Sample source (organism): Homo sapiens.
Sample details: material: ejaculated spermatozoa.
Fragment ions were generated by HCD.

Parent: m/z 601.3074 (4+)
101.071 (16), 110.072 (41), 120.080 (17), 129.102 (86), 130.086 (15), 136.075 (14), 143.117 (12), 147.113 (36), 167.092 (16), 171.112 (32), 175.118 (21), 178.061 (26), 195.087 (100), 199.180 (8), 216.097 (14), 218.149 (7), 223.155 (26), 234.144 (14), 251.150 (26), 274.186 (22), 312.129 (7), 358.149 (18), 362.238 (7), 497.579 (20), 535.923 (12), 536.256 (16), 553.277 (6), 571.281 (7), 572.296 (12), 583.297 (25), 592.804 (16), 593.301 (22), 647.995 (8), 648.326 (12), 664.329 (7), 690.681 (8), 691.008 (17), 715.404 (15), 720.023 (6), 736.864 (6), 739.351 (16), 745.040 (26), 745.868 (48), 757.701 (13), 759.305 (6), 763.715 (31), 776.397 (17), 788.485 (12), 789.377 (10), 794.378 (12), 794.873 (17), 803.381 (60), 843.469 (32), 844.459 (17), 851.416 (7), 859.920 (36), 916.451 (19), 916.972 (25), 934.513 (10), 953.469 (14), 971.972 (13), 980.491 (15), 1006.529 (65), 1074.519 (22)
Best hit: LGGSQQLLN(deam)YKQEGRDHDKSK
ID confidence: firm
Monoisotopic mass: 2401.1986 Da | Protein match: Semenogelin-2 (SEMG2, Q02383) | Protein positions: 100-120 | Taxon: Homo sapiens | Neutral mass: 2401.200 Da
Fragment annotation:
101.071 16 imm(Q)
110.072 41 imm(H)
120.080 17 ?
129.102 86 y1-H2O
130.086 15 y1-NH3
136.075 14 imm(Y)
143.117 12 a2
147.113 36 y1
167.092 16 ?
171.112 32 b2
175.118 21 ?
178.061 26 ?
195.087 100 ?
199.180 8 ?
216.097 14 ?
218.149 7 ?
223.155 26 ?
234.144 14 y2
251.150 26 ?
274.186 22 ?
312.129 7 ?
358.149 18 ?
362.238 7 y3
497.579 20 y12^3
535.923 12 y13^3
536.256 16 y9^2
553.277 6 b6-H2O
571.281 7 b6
572.296 12 ?
583.297 25 ?
592.804 16 ?
593.301 22 ?
647.995 8 ?
648.326 12 ?
664.329 7 y11^2
690.681 8 ?
691.008 17 ?
715.404 15 ?
720.023 6 ?
736.864 6 y12-H2O^2
739.351 16 ?
745.040 26 ?
745.868 48 y12^2
757.701 13 ?
759.305 6 ?
763.715 31 y20^3
776.397 17 ?
788.485 12 ?
789.377 10 ?
794.378 12 y13-H2O^2
794.873 17 y13-NH3^2
803.381 60 y13^2
843.469 32 ?
844.459 17 ?
851.416 7 y14-NH3^2
859.920 36 y14^2
916.451 19 y15^2
916.972 25 ?
934.513 10 ?
953.469 14 ?
971.972 13 y16-NH3^2
980.491 15 y16^2
1006.529 65 ?
1074.519 22 ?